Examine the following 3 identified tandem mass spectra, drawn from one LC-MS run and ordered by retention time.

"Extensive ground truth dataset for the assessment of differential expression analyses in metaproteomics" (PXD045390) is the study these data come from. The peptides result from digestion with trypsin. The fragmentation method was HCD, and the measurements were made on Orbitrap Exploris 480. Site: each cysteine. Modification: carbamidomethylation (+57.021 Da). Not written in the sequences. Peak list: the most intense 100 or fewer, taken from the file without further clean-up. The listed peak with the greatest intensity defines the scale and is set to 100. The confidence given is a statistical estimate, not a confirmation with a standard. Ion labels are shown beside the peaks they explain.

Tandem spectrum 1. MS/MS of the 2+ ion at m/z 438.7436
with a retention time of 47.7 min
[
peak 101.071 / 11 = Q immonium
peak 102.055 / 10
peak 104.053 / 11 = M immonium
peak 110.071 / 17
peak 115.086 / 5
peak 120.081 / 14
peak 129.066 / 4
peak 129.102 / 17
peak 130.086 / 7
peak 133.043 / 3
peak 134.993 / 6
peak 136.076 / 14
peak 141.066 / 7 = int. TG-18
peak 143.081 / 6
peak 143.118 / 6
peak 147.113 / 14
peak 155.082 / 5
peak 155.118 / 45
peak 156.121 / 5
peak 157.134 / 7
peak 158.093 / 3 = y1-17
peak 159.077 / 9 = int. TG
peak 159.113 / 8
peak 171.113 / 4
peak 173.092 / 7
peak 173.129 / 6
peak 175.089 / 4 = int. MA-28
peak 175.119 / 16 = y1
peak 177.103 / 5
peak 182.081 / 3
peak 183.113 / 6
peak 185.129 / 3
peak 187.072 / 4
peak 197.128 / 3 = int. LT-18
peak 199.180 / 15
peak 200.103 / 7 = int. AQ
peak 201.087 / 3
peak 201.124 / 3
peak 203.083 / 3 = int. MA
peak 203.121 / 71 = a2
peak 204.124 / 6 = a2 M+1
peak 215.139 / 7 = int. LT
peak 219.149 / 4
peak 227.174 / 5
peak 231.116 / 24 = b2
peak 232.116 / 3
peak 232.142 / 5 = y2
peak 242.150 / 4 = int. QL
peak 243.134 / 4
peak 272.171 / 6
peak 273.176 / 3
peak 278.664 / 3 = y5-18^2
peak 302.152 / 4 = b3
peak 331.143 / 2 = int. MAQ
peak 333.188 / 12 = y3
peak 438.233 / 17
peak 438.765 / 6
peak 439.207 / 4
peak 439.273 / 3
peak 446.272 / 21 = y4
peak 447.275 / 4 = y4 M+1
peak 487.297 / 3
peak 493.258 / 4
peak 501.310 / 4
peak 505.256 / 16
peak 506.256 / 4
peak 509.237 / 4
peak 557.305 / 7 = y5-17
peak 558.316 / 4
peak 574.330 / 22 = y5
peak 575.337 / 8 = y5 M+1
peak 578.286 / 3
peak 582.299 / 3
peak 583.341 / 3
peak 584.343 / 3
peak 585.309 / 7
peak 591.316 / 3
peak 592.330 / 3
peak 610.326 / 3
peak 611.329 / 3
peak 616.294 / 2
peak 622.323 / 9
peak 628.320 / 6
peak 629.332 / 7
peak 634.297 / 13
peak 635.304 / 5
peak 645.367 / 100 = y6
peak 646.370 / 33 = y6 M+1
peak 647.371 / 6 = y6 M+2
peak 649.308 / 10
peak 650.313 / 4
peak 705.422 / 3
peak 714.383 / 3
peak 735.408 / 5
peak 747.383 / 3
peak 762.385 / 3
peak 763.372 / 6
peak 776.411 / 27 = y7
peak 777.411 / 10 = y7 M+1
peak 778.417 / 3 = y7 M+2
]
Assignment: VMAQLTGR with an M+1 precursor (confidence 0.99)
Modified residues: none; Calculated mass: 874.4695 Da; Bonds covered: 7 of 7; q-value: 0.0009

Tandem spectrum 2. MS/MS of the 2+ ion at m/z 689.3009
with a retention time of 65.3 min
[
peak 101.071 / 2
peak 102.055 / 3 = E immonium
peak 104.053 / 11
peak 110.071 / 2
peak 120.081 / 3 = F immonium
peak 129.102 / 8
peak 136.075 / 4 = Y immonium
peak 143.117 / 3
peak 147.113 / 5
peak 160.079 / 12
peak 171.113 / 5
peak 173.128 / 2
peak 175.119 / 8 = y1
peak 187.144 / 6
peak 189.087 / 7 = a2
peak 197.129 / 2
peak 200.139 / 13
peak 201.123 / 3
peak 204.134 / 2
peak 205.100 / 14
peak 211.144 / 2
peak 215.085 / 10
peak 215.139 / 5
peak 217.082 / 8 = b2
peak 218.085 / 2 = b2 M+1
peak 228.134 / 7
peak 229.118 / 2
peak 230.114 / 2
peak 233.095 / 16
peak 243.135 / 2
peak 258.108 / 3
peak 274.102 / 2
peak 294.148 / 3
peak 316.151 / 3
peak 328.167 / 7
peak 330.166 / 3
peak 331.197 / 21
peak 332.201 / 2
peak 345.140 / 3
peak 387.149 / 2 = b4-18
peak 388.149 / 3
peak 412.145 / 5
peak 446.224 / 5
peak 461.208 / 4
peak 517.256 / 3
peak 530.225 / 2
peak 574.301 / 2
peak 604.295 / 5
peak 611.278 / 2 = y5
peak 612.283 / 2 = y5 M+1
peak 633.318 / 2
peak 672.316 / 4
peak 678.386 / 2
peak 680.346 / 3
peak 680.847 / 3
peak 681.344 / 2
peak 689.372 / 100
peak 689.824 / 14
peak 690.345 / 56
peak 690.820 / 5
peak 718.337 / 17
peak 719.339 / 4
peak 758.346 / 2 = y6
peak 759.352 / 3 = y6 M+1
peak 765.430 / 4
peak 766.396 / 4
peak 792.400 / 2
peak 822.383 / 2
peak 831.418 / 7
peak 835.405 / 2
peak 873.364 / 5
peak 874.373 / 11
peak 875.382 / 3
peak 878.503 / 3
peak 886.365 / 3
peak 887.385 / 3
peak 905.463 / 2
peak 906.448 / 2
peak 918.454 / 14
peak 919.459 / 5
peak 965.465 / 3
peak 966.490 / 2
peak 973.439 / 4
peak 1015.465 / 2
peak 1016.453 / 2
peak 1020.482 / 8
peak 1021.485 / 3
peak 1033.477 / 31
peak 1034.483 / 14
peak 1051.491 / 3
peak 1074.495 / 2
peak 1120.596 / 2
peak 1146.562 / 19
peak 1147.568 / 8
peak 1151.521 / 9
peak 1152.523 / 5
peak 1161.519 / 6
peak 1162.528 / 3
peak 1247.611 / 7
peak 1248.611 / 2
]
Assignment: SESTVDFYSADR with an M+1 precursor (confidence 0.85)
Modified residues: none; Calculated mass: 1375.5892 Da; Bonds covered: 4 of 11; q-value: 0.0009

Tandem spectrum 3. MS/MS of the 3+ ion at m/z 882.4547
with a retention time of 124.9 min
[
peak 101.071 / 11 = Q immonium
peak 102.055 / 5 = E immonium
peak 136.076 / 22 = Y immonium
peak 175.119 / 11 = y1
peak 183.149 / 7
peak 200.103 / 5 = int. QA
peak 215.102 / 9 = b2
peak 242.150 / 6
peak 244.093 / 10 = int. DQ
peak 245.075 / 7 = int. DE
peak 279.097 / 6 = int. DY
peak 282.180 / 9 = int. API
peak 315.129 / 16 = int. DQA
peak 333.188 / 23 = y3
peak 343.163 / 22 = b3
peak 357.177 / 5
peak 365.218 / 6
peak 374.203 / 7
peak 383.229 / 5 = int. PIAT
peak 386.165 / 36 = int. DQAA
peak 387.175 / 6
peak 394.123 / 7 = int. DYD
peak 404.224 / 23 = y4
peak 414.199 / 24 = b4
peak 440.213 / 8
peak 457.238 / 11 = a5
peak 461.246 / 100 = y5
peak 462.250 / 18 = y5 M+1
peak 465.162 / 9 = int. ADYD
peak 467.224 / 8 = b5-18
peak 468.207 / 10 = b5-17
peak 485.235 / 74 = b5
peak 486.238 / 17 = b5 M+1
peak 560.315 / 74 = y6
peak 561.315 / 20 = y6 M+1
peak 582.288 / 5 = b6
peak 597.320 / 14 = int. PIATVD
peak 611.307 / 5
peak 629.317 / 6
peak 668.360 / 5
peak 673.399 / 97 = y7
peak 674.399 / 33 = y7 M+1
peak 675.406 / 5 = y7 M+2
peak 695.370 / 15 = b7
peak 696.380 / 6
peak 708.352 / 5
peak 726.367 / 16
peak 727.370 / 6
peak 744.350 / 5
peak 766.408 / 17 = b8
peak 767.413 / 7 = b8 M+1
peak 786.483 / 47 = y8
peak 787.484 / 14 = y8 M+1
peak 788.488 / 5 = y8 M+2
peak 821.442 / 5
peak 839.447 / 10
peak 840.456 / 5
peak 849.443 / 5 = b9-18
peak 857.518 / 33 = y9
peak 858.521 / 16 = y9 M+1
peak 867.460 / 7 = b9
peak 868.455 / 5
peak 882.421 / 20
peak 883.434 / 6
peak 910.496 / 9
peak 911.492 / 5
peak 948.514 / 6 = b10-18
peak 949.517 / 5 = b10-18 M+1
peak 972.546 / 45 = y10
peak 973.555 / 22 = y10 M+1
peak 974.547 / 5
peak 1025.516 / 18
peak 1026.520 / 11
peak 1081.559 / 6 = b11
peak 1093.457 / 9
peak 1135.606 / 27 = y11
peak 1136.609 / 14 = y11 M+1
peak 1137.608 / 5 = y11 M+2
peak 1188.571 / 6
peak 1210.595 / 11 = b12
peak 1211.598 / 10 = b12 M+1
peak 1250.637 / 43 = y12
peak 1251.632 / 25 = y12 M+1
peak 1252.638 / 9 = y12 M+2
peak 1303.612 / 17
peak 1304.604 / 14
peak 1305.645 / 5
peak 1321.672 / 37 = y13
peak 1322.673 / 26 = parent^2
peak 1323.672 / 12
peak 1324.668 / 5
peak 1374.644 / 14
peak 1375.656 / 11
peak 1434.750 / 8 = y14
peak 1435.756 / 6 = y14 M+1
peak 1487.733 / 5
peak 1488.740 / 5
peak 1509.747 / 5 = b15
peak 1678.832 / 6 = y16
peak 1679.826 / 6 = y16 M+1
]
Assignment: VDQAAPIATVDELADYDAIIVGAGTR with an M+1 precursor (confidence 0.99)
Modified residues: none; Calculated mass: 2643.3392 Da; Bonds covered: 23 of 25; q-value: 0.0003